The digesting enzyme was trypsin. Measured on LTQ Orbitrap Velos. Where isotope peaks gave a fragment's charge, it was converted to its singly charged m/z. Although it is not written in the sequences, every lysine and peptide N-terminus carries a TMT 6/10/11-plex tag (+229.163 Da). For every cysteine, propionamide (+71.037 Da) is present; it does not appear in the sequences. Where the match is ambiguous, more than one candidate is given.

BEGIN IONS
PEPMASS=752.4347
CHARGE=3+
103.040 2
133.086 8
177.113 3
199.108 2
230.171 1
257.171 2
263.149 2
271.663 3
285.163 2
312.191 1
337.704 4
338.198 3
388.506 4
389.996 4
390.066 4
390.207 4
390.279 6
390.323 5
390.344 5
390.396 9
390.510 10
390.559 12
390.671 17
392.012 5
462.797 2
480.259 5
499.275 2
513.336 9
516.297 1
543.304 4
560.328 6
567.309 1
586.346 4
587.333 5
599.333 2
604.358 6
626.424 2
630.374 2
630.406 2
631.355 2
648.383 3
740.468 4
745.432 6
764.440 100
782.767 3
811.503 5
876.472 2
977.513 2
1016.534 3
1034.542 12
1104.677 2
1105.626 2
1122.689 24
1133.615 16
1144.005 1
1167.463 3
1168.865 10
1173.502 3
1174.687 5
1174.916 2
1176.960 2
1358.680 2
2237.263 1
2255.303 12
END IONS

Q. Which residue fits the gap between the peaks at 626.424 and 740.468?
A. Peak-to-peak difference 114.044; matches asparagine (N), residue mass 114.043.

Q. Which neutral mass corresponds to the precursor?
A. Neutral mass: 2254.282 Da; formula: (m/z − 1.00728) × 3.

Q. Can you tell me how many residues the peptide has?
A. 17 residues long.

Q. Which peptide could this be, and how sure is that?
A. LSTVDMTGVPTLANLHK (confident, 99%)

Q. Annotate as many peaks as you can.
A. 513.336 y2, 257.171 y2++, 626.424 y3, 740.468 y4, 811.503 y5, 462.797 y6++, 1122.689 y8, 630.406 b4, 745.432 b5, 876.472 b6, 977.513 b7, 1034.542 b8, 1133.615 b9, 1104.677 y8-H2O, 1016.534 b8-H2O, 2255.303 prec, 312.191 internal-PTL, 230.171 tag ion

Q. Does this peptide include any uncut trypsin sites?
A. No site was missed.

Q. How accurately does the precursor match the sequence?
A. m/z calculated: 752.4326. Resulting error: +2.7 ppm.

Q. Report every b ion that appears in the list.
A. b4, b5, b6, b7, b8 and b9.

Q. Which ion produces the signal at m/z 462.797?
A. m/z 462.797 is assigned as y6++, that is, the last 6 residues (LANLHK), charge 2+.